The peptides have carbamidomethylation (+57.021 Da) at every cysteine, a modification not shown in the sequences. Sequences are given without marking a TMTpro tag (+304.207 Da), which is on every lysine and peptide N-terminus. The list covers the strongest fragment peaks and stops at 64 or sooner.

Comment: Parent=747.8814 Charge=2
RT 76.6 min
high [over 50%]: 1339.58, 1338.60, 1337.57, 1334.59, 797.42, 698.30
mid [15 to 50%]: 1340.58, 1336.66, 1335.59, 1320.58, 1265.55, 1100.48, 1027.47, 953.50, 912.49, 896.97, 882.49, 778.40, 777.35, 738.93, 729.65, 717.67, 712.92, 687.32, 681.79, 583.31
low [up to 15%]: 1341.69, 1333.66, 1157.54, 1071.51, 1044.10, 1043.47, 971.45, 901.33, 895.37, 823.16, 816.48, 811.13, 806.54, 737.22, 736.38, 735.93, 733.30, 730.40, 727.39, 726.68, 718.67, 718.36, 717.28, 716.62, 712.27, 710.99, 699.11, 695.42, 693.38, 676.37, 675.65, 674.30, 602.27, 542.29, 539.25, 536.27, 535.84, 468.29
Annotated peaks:
542.29,y_4
797.42,y_7
912.49,y_8
1027.47,y_9
468.29,b_1
583.31,b_2
698.30,b_3
882.49,b_5
953.50,b_6
1100.48,b_7
1157.54,b_8
1320.58,b_9
738.93,precursor-H2O²⁺
699.11,b_3+i
Sequence: YDDLAAFGYR
Confidence: firm
Runners-up: none
Bonds covered: 8 of 9; From protein: Cell division protein FtsK (KY5_5878, A0A291QHA4); Location: 676-685; Species: Streptomyces formicae; Order not shown by the fragments: L4-A5

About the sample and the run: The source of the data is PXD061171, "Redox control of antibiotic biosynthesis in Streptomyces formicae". Sampled organism(s): Streptomyces formicae. The digestion used trypsin. For these measurements the instrument was Orbitrap Eclipse and fragmentation was done by CID. The fragment scans are low resolution (about ±0.5 m/z).